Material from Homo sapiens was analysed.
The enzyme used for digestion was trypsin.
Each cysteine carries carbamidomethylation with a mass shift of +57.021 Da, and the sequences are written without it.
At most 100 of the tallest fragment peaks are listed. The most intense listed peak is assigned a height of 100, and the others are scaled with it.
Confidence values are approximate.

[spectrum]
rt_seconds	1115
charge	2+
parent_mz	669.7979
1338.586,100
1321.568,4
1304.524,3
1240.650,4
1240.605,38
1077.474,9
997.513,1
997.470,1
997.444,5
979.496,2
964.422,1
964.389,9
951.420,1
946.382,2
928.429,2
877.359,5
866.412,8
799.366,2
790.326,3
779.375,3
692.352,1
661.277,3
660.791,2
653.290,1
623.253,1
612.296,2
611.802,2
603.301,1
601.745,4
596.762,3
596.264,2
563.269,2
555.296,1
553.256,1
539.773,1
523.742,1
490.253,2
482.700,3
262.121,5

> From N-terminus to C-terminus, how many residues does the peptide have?
Residues: 11.

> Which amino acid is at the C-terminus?
Lysine (K)

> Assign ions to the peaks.
y6	790.326
y7 +S	877.359
y8 +S	964.389
y8^2+	482.700
y9 +I	1077.474
y10^2+ +N	596.264
b2 +FN	262.121
b8	928.429
y5-H3PO4	555.296
y6-H3PO4	692.352
y7-H3PO4	779.375
y8-H3PO4	866.412
y8-H2O	946.382
y9-H3PO4	979.496
y9-H3PO4^2+	490.253
b9-H3PO4	997.444
precursor-H2O^2+	660.791
precursor-NH3^2+	661.277
precursor	1338.586

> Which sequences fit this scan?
{"FNISSHNQS[+79.9663]PK": "99%"}